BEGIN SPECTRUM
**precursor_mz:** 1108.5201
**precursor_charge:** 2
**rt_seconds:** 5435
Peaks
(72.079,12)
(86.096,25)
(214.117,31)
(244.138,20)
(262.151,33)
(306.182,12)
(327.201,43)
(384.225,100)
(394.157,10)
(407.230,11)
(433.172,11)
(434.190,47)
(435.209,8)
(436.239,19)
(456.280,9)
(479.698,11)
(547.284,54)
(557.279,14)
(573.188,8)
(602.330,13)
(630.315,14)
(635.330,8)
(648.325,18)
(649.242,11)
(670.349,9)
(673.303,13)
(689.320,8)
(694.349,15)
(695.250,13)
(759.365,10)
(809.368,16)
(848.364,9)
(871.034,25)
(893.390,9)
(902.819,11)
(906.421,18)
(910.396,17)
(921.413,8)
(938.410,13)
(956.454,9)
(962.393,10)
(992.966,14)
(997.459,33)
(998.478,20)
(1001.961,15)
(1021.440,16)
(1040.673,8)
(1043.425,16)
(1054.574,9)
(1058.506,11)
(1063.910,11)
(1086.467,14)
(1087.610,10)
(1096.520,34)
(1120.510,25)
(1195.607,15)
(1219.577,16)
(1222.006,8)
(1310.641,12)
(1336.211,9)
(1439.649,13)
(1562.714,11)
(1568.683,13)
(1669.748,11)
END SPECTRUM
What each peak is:
- y_2 +SR, 262.15
- y_4 +GD, 434.19
- y_6 +FI, 694.35
- y_7 +D, 809.37
- y_9 +ST, 997.46
- y_10 +V, 1096.52
- y_11 +V, 1195.61
- y_12 +D, 1310.64
- y_13 +E, 1439.65
- y_14 +E, 1568.68
- y_18++, 1001.96
- y_19++ +I, 1058.51
- b_2 +[+43.0058]-GI, 214.12
- b_3 +L, 327.20
- b_4 +G, 384.23
- b_5 +Y, 547.28
- b_6 +T, 648.33
- b_8 +EE, 906.42
- b_9 +D, 1021.44
- b_10 +V, 1120.51
- b_11 +V, 1219.58
- b_15, 1669.75
- y_2-H2O, 244.14
- y_8-NH3, 893.39
- y_18-H2O++, 992.97
- b_6-H2O, 630.32
- b_7-H2O, 759.37
- int YTE, 394.16
- imm V, 72.08
- imm L/I, 86.10
Best match: [+43.0058]-GILGYTEEDVVSTDFIGDSR (confidence 90%)
Intensity explained: 64%; Measured neutral mass: 2215.026 Da; Stretches of unproven order: S12-T13, G17-D18, S19-R20

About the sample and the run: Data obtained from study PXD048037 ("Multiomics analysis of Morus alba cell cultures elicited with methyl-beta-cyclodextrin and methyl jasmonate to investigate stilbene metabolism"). In terms of species, the sample is from Morus alba. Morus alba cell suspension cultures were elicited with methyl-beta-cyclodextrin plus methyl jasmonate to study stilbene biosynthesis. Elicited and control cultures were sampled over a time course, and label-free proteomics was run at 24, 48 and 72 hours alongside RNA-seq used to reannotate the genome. Conditions of this sample: material: suspension culture cells; extract: total protein, phenol extraction, tryptic digest. Proteins were subjected to digestion with trypsin. Spectra were recorded on 6550 iFunnel Q-TOF LC/MS using CID fragmentation.